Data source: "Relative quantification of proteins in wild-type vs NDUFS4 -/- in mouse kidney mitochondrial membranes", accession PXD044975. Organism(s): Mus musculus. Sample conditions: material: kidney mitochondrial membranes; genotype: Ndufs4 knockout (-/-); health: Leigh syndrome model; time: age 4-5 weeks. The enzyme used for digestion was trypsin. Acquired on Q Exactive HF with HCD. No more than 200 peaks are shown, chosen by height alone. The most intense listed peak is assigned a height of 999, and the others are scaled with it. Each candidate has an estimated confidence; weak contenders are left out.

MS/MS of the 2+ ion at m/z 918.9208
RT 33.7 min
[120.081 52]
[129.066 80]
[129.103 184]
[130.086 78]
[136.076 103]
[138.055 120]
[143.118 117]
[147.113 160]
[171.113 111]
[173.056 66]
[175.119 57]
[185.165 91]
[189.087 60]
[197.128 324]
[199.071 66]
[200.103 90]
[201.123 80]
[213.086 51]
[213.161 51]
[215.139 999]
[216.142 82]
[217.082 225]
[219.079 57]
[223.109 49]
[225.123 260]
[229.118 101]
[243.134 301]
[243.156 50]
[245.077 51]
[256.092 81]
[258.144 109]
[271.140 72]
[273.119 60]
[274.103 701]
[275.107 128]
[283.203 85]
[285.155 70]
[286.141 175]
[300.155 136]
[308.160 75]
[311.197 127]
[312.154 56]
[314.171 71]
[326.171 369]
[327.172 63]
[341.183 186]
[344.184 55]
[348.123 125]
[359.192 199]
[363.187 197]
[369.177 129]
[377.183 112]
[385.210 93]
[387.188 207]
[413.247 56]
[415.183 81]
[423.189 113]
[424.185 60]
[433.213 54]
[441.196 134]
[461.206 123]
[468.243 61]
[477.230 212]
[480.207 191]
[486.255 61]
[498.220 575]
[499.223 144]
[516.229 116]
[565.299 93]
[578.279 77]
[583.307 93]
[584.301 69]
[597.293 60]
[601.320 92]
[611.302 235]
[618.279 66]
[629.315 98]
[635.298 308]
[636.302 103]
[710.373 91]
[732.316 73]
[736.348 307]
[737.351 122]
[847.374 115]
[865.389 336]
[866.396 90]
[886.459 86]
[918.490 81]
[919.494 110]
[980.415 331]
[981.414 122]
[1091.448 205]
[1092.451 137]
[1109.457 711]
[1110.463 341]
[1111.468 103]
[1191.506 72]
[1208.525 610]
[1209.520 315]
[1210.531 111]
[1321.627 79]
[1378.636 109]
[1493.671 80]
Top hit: ELTDGLVEDETGTNSEK (prob. 99%)
Mods: none
Elemental formula: C74H121N19O35
Calculated monoisotopic mass: 1835.8272 Da
Precursor error: -0.1 ppm
Bond coverage: 14 of 16
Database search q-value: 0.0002
Organism: Mus musculus
Annotated peaks: 215.139 -> a2, 1109.457 -> y10, 274.103 -> int TDG, 1208.525 -> y11, 498.220 -> b5-H2O, 326.171 -> b3-H2O, 1110.463 -> y10 iso1, 865.389 -> y8, 980.415 -> y9, 1209.520 -> y11 iso1, 635.298 -> y6, 736.348 -> y7, 243.134 -> b2, 225.123 -> b2-H2O, 611.302 -> b6-H2O, 217.082 -> int TD, 477.230 -> y4, 387.188 -> int LTDG, 1091.448 -> y10-H2O, 363.187 -> y3, 129.103 -> y1-H2O, 286.141 -> int DGL, 147.113 -> y1, 499.223 -> b5-H2O iso1, 1092.451 -> y10-H2O iso1, 441.196 -> b4-H2O, 275.107 -> int TDG iso1, 737.351 -> y7 iso1, 981.414 -> y9 iso1, 143.118 -> int GL-CO, 516.229 -> b5, 847.374 -> y8-H2O, 171.113 -> int GL, 1210.531 -> y11 iso2, 258.144 -> y2-H2O, 1378.636 -> y13, 636.302 -> y6 iso1, 1111.468 -> y10 iso2, 229.118 -> int VE, 629.315 -> b6, 385.210 -> int DGLV, 601.320 -> a6, 710.373 -> b7-H2O, 185.165 -> int LV-CO, 866.396 -> y8 iso1, 216.142 -> a2 iso1, 256.092 -> int TDG-H2O, 201.123 -> int VE-CO, 1493.671 -> y14, 130.086 -> y1-NH3, 578.279 -> y5, 1191.506 -> y11-NH3, 173.056 -> int DG, 199.071 -> int TD-H2O, 618.279 -> y6-NH3, 327.172 -> b3-H2O iso1, 189.087 -> int TD-CO, 273.119 -> int GTN, 344.184 -> b3, 245.077 -> int ED, 213.161 -> int LV